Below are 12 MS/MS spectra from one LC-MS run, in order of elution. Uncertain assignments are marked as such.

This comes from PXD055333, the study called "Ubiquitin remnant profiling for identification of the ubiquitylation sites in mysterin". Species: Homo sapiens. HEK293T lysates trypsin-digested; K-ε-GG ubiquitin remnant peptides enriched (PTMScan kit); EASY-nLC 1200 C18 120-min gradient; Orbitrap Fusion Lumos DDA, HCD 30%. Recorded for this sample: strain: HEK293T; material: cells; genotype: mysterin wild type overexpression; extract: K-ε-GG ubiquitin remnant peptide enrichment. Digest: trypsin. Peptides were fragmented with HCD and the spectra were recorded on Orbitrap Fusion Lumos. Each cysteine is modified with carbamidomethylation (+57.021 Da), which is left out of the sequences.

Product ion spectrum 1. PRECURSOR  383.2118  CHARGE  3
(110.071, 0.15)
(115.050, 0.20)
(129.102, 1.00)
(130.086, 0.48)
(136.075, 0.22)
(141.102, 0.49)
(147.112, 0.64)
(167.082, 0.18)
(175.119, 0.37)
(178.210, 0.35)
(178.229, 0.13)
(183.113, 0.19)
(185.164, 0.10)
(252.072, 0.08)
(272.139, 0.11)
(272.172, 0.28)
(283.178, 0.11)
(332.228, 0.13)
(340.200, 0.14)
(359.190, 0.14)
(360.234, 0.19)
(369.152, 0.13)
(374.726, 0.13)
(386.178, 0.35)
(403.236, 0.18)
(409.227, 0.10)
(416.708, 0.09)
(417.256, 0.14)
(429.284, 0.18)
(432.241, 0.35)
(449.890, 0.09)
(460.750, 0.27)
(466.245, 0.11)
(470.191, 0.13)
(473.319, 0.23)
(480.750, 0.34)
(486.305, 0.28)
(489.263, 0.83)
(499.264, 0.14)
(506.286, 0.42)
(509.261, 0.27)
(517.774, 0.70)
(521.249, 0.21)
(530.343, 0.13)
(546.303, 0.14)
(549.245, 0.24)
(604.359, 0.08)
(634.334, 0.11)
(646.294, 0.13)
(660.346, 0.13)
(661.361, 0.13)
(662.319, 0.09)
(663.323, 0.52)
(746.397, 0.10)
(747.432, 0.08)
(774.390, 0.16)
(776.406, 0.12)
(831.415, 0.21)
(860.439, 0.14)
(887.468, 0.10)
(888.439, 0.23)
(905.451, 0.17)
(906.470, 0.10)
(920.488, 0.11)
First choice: LNDRYPK(gg)K (0.90)
Fragment assignments: 129.102 is y1-H2O; 130.086 is y1-NH3; 136.075 is imm. Y; 147.112 is y1; 386.178 is int(NDR); 403.236 is y5(2+); 460.750 is y6(2+); 486.305 is y3; 499.264 is b4; 509.261 is y7-NH3(2+); 517.774 is y7(2+); 662.319 is b5; 920.488 is y6

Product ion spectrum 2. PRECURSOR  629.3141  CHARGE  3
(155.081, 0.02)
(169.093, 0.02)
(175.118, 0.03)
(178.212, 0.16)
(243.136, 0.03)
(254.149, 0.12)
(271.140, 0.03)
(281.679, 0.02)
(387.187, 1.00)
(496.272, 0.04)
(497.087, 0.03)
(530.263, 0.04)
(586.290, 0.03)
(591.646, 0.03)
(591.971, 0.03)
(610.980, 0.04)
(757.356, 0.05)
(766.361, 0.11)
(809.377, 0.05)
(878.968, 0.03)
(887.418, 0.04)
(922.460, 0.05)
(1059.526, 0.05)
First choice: no confident match

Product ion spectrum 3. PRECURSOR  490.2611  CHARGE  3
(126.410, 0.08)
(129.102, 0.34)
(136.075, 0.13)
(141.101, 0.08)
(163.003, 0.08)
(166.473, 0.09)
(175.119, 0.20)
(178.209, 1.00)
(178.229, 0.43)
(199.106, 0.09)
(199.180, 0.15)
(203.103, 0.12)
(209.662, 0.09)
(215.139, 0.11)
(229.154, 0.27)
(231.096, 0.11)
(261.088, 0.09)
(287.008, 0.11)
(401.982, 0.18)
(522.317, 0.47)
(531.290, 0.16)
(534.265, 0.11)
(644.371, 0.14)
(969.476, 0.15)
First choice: no reliable match

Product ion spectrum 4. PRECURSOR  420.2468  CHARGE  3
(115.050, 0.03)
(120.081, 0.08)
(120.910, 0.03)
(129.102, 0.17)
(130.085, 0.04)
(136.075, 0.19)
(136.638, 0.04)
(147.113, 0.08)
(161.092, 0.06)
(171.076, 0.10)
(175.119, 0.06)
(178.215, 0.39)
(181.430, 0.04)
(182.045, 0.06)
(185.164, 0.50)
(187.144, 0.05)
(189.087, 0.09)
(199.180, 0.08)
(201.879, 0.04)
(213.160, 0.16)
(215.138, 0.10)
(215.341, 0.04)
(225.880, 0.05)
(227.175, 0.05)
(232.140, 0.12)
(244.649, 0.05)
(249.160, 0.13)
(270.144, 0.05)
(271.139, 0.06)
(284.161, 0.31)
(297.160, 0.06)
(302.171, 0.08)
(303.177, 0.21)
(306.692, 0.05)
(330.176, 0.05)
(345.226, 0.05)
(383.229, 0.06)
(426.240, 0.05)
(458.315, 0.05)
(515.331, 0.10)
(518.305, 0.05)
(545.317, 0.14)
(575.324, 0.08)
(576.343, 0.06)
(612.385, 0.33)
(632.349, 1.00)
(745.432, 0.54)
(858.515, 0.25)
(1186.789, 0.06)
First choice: YIQK(gg)PGLLGR (0.90)
Fragment assignments: 136.075 is imm. Y; 175.119 is y1; 232.140 is y2; 249.160 is a2; 306.692 is y6(2+); 345.226 is y3; 458.315 is y4; 515.331 is y5; 612.385 is y6

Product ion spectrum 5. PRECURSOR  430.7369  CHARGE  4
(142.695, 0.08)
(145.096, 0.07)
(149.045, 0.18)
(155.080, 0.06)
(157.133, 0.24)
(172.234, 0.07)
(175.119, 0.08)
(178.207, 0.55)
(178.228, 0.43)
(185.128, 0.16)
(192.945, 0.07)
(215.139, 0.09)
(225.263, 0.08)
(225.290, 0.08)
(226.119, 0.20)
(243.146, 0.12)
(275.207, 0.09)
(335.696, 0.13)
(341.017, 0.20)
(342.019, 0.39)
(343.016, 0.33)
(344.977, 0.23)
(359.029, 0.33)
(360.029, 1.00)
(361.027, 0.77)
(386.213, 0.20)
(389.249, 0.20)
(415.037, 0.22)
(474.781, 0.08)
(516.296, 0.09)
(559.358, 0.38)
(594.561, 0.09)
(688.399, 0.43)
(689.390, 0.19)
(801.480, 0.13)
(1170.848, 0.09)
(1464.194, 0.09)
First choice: unknown

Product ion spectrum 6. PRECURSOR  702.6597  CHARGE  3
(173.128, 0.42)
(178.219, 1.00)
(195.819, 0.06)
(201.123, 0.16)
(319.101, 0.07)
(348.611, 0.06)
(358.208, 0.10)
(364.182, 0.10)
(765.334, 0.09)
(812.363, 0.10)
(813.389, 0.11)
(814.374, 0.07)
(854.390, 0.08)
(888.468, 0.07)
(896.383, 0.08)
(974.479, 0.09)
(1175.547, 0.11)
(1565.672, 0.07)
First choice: SLYVAEYHSEPVEDEK(gg)P (0.50)
Fragment assignments: 173.128 is a2; 201.123 is b2; 358.208 is y2; 364.182 is b3; 812.363 is y6-H2O

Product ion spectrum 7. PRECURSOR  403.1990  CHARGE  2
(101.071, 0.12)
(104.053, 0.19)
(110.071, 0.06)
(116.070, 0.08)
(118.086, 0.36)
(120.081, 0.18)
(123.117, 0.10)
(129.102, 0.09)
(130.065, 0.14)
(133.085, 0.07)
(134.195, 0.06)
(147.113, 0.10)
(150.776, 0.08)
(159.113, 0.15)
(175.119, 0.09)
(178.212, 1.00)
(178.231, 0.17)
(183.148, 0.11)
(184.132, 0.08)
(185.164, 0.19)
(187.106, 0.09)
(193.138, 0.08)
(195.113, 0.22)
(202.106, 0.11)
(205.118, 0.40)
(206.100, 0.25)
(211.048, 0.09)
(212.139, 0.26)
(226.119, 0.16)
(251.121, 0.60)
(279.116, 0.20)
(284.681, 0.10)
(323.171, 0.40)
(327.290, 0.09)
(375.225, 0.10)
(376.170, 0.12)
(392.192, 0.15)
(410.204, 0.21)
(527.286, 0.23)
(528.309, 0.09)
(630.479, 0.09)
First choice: none found

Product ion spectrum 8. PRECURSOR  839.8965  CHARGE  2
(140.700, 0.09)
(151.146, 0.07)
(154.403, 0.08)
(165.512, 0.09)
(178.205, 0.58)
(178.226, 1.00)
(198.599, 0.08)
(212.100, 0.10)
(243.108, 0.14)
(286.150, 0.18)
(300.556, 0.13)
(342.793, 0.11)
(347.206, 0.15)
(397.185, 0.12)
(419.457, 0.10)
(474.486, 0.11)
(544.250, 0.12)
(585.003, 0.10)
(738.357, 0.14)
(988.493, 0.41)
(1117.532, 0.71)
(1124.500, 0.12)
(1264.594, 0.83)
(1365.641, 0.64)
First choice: unidentified

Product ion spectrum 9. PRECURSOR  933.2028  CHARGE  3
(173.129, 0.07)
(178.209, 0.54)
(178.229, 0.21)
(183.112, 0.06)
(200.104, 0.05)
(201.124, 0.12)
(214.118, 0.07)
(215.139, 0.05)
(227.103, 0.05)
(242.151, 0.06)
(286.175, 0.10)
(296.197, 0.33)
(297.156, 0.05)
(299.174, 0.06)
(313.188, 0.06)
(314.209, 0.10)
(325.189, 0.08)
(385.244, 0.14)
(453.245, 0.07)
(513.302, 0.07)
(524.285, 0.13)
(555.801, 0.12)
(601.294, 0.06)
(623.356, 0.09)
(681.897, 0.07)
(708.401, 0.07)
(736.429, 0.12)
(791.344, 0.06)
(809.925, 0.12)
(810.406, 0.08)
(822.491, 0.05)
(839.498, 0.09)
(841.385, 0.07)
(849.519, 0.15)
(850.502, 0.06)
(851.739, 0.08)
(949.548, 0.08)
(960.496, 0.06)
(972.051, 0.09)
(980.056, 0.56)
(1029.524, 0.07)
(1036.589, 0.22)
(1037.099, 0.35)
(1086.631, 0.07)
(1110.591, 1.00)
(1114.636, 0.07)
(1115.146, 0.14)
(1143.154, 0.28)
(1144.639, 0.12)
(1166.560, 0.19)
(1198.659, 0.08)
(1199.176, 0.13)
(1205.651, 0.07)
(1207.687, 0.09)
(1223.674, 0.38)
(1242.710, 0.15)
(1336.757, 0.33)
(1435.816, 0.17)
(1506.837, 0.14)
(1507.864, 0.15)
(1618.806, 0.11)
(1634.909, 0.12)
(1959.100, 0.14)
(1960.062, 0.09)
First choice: unidentified

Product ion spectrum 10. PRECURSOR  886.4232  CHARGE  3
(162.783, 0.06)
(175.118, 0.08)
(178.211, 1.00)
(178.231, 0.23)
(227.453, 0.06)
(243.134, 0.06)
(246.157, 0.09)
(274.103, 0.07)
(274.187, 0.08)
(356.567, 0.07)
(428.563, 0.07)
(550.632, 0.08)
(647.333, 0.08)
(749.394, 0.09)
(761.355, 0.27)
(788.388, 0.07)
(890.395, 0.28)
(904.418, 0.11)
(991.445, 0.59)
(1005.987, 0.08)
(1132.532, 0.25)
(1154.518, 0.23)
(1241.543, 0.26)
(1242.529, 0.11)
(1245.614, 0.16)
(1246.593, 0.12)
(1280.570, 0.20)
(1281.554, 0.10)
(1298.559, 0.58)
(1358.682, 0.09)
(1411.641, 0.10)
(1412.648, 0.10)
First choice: no reliable match

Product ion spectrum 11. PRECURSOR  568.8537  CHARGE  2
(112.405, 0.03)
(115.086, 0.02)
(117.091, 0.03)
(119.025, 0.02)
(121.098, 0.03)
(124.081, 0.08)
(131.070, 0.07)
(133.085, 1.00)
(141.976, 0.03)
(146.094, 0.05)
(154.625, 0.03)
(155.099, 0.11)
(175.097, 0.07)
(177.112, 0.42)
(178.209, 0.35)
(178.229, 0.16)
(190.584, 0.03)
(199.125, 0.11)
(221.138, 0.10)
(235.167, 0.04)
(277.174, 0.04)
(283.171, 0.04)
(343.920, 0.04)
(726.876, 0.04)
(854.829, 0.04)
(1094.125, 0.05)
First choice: not identified

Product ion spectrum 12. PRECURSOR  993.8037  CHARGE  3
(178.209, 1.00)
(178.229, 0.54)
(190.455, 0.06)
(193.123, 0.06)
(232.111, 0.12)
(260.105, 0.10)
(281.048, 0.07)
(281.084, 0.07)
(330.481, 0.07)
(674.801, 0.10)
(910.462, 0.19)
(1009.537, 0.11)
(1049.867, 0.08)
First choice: CVLNWFGDWSTEALYQVGK(gg)EFTSK (0.55); CVLNWFGDWSTEALYQVGKEFTSK(gg) (0.05)
These differ only in where the modification sits.
Fragment assignments under the best match: 232.111 is a2; 260.105 is b2; 910.462 is y7; 1009.537 is y8